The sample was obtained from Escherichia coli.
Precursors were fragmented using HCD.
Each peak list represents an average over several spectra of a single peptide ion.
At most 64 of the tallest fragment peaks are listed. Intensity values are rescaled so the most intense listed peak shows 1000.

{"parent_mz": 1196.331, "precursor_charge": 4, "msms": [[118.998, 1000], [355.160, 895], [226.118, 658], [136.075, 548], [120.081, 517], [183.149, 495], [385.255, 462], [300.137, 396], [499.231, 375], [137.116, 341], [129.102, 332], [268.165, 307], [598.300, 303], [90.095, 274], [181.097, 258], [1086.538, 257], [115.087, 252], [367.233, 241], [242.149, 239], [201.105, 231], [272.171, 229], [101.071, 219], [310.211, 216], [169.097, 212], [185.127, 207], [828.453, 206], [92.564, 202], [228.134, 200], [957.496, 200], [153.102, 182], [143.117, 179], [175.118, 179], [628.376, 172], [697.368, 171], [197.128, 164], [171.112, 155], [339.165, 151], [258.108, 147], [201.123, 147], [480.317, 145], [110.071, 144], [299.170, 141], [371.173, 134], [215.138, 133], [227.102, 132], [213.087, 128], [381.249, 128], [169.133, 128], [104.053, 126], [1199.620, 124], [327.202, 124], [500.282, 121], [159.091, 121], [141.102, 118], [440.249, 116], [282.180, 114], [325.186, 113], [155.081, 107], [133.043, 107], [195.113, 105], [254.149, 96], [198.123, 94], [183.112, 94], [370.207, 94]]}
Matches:
  GIPLVGTYC(+57.02)TFMPQEIPMAAGAVVVSLC(+57.02)STSDETIEEAEKDLPR 90%
Modifications: carbamidomethylation on C9 and carbamidomethylation on C28; Elemental formula: C207H333N51O70S4; Monoisotopic mass: 4781.2948 Da; Bonds covered: 13 of 43; Residues whose order the peaks leave open: G1-I2, G6-T34, A38-E39
Fragment matches: 355.16 int. PQE, 136.08 imm(Y), 120.08 imm(F), 385.26 y3, 300.14 int. PMA, 499.23 int. PMAAGA, 268.17 b3, 1086.54 y9, 367.23 int. PLVG, 272.17 y2, 101.07 imm(Q), 310.21 int. PLV, 828.45 y7, 228.13 int. GAV, 957.50 y8, 153.10 b2-H2O, 143.12 a2, 175.12 y1, 628.38 y5, 171.11 b2, 480.32 b5, 299.17 int. AGAV, 371.17 int. PMAA, 381.25 b4, 104.05 imm(M), 1199.62 y10, 327.20 int. GAVV, 500.28 y4, 133.04 imm(C(cam)), 370.21 y6-H2O++